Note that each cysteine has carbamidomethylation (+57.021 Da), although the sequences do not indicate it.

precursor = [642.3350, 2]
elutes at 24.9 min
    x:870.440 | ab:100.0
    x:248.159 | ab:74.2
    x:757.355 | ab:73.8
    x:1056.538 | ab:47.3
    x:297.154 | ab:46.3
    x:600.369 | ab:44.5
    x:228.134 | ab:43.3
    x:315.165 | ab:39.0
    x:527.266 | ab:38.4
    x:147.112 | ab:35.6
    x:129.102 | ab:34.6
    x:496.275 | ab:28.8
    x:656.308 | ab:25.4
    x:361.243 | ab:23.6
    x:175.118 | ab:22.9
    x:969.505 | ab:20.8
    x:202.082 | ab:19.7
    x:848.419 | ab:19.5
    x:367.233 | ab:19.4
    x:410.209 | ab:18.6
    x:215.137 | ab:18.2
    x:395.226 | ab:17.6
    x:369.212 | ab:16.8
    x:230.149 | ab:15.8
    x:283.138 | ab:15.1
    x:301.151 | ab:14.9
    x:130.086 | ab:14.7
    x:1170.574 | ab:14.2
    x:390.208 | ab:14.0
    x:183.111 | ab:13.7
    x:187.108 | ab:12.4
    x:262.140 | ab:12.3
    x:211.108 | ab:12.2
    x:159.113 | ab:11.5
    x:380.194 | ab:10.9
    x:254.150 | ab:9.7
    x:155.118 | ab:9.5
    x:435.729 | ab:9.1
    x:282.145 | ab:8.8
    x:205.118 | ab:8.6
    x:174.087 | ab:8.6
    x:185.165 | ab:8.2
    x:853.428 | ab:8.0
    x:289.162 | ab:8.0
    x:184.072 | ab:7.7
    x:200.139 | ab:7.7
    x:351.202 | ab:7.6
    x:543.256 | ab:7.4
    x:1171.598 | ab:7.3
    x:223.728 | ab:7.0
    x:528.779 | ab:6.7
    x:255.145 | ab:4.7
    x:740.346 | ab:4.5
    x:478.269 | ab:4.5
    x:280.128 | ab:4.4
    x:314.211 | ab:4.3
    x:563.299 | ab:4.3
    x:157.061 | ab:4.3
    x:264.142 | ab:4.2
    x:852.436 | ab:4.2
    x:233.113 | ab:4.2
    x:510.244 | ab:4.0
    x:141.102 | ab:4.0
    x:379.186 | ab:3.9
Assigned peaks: 175.118 = y1+ +R | 289.162 = y2+ +N | 390.208 = y3+ +T | 527.266 = y4+ +H | 656.308 = y5+ +E | 757.355 = y6+ +T | 870.440 = y7+ +L | 969.505 = y8+ +V | 1056.538 = y9+ +S | 1170.574 = y10+ +N | 228.134 = b2+ +IN | 315.165 = b3+ +S | 510.244 = y4-NH3+ | 852.436 = y7-H2O+ | 211.108 = b2-NH3+ | 297.154 = b3-H2O+ | 200.139 = a2+ | 159.113 = int SV-CO | 174.087 = int NS-CO | 184.072 = int NS-H2O | 187.108 = int SV | 202.082 = int NS | 215.137 = int LT | 283.138 = int NSV-H2O | 301.151 = int NSV
Proposed sequence: INSVLTEHTNR - almost certain
PTMs: none
Chemical formula: C53H90N18O19
Intensity explained: 54%
Bond coverage: 10 of 10
From protein: Serine/threonine-protein kinase ATR (Atr, Q9JKK8)
Organism: Mus musculus
Observed mass: 1282.655 Da

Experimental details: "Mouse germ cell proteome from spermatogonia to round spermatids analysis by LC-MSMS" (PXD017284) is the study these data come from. The sample was obtained from Mus musculus. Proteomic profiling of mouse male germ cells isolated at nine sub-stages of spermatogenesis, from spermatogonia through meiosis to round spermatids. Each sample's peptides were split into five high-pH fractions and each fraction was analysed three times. Recorded for this sample: material: male germ cells; fraction: fraction 2. Proteolysis was carried out with trypsin. MS2 spectra: HCD, acquired on Q Exactive HF.